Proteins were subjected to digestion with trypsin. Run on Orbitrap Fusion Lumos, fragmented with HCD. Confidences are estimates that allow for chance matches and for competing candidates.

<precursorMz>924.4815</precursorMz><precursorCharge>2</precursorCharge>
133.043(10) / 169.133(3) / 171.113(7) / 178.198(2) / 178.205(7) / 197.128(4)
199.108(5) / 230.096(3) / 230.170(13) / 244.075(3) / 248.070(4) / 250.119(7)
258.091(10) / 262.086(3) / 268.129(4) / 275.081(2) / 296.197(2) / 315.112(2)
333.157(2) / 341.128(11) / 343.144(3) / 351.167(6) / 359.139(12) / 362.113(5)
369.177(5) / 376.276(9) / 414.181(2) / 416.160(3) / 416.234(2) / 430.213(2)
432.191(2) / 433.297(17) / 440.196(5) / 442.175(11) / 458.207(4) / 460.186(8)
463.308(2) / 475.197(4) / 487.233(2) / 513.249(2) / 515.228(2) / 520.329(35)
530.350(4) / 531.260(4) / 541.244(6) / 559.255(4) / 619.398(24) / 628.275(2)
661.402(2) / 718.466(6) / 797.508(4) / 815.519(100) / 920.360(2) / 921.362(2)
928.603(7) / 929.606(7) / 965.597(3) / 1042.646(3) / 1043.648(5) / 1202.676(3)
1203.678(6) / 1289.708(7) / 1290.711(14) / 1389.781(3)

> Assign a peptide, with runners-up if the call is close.
1. TPC(+57.02)TVSC(+57.02)NIPVVSGK(+229.16), secure

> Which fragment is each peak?
mz,ion
133.043,imm. C(cam)
169.133,int. PV-CO
171.113,a2
197.128,int. PV
199.108,b2
230.096,int. PC(+57.02)-CO
230.170,cleaved tag
244.075,int. C(+57.02)T-H2O
248.070,int. SC(+57.02)
258.091,int. PC(+57.02)
262.086,int. C(+57.02)T
275.081,int. C(+57.02)N
296.197,int. PVV
341.128,b3-H2O
359.139,b3
362.113,int. SC(+57.02)N
376.276,y1
432.191,a4
433.297,y2
442.175,b4-H2O
458.207,int. PC(+57.02)TV
460.186,b4
475.197,int. SC(+57.02)NI
520.329,y3
531.260,a5
541.244,b5-H2O
559.255,b5
619.398,y4
628.275,b6-H2O
718.466,y5
797.508,y6-H2O
815.519,y6
920.360,b8
921.362,b8 isotope
928.603,y7
929.606,y7 isotope
1042.646,y8
1202.676,y9
1289.708,y10

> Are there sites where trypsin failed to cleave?
Zero.